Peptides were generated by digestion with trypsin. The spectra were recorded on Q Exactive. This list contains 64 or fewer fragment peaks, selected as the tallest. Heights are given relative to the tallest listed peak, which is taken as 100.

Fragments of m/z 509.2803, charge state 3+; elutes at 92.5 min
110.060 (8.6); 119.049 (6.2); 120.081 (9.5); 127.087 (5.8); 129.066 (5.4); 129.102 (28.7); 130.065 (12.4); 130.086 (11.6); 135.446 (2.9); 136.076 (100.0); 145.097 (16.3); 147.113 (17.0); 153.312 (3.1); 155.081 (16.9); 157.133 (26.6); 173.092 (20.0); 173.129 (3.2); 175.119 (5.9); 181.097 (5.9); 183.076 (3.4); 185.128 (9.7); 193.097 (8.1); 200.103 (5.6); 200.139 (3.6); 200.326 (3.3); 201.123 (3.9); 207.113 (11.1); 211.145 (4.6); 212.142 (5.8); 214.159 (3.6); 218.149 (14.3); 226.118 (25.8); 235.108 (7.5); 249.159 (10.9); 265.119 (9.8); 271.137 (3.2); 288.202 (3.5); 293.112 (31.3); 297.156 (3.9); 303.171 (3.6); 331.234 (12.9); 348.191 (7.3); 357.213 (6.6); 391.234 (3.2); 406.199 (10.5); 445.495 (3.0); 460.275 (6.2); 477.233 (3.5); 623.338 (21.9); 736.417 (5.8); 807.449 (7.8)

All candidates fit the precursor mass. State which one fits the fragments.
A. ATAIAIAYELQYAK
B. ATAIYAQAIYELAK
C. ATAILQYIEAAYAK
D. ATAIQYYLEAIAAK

Answer: B

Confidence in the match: 99%
Peak labels: [(129.102, "y1-H2O"), (130.086, "y1-NH3"), (136.076, "Imm-Y"), (145.097, "a2"), (147.113, "y1"), (155.081, "b2-H2O"), (157.133, "internal AI-CO"), (173.092, "b2"), (185.128, "internal AI"), (200.103, "internal AQ"), (200.139, "y2-H2O"), (201.123, "y2-NH3"), (207.113, "internal YA-CO"), (218.149, "y2"), (226.118, "b3-H2O"), (235.108, "internal YA"), (265.119, "internal YE-CO"), (271.137, "internal AQA"), (293.112, "internal YE"), (303.171, "y5-H2O^2"), (331.234, "y3"), (348.191, "internal AIY"), (357.213, "b4"), (406.199, "internal IYE"), (460.275, "y4"), (477.233, "internal AIYE"), (623.338, "y5"), (736.417, "y6"), (807.449, "y7")]